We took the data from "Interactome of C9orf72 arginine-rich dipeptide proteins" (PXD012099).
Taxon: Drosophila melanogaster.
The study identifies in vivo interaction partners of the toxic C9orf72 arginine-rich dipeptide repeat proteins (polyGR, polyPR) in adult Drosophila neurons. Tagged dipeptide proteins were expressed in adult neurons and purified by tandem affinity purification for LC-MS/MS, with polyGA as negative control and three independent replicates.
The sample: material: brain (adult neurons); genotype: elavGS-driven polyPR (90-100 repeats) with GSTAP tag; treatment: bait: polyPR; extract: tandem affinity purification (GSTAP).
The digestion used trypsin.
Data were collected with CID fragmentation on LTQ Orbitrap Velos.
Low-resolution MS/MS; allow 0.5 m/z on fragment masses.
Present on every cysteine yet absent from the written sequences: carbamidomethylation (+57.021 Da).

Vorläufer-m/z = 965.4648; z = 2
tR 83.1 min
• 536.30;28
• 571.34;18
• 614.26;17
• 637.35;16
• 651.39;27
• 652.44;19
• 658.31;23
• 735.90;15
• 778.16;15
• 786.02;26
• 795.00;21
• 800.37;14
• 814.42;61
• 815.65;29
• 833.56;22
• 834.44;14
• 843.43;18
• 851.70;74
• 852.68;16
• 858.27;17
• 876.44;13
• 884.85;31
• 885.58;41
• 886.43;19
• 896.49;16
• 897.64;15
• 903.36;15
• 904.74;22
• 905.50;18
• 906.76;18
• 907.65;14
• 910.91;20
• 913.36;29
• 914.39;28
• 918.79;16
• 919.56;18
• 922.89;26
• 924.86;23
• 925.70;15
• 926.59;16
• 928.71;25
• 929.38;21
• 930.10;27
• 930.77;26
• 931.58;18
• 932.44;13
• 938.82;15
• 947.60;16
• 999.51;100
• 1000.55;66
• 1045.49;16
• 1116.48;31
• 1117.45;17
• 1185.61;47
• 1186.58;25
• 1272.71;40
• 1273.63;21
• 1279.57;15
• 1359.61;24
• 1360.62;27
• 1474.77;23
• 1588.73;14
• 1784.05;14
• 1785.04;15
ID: DILNDSSWNAYDYIIK (confidence 99%)
Modifications: none | Chemical formula: C88H128N20O29 | Error: -0.3 ppm | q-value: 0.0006 | Protein match: Bent, isoform F (bt, D1YSG0) | Residues: 7090-7105 | Taxon: Drosophila melanogaster | Precursor neutral mass: 1928.915 Da | Residues the ladder does not order: D1-I2, Y13-K16
Assignments:
- y4, 536.30
- b5, 571.34
- y5, 651.39
- b6, 658.31
- y13++, 795.00
- y6, 814.42
- y14++, 851.70
- y7, 885.58
- y7 isotope, 886.43
- b8-H2O, 913.36
- y8, 999.51
- y8 isotope, 1000.55
- b9, 1045.49
- b10, 1116.48
- b10 isotope, 1117.45
- y9, 1185.61
- y9 isotope, 1186.58
- y10, 1272.71
- y10 isotope, 1273.63
- b11, 1279.57
- y11, 1359.61
- y12, 1474.77
- y13, 1588.73